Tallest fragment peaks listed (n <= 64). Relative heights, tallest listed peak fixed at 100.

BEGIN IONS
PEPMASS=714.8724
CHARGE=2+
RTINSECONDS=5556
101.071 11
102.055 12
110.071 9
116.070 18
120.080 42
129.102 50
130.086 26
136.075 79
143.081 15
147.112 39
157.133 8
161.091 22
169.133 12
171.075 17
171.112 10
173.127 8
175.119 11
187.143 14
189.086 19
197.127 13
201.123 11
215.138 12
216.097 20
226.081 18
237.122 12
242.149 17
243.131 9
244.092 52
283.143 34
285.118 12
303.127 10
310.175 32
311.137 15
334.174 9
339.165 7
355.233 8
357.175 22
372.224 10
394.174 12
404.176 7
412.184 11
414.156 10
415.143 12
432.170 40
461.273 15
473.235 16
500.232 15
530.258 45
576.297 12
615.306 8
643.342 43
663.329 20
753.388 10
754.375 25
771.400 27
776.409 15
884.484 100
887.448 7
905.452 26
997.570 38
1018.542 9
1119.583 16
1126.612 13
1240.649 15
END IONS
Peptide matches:
* STNEILQLGYYK: 0.99
Modified residues: none
Formula: C65H101N15O21
Share of listed intensity explained: 69%
Bonds covered: 10 of 11
Assignments:
y1	147.112
y2	310.175
y3	473.235
y4	530.258
y5	643.342
y6	771.400
y7	884.484
y8	997.570
y9	1126.612
y10	1240.649
b2	189.086
b3	303.127
b4	432.170
y1-H2O	129.102
y1-NH3	130.086
y6-NH3	754.375
b2-H2O	171.075
b3-H2O	285.118
b4-H2O	414.156
b4-NH3	415.143
a2	161.091
a4	404.176
internal LG	171.112
internal EI-CO	215.138
internal TN	216.097
internal NE-H2O	226.081
internal LQ	242.149
internal EI	243.131
internal NE	244.092
internal LGY	334.174
internal NEI-H2O	339.165
internal ILQ	355.233
internal NEI	357.175
imm Q	101.071
imm E	102.055
imm Y	136.075

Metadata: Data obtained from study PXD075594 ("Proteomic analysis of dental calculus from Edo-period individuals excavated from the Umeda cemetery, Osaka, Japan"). Palaeoproteomic analysis of dental calculus from premodern commoners buried in an urban cemetery, used to identify dietary proteins and assess the accessibility of food items. Calculus from each individual was extracted separately, and EDTA and pellet fractions were analysed by LC-MS/MS alongside bone collagen stable isotope analysis. Cleavage enzyme: trypsin. The measurements used Q Exactive Plus as the mass spectrometer and HCD for fragmentation.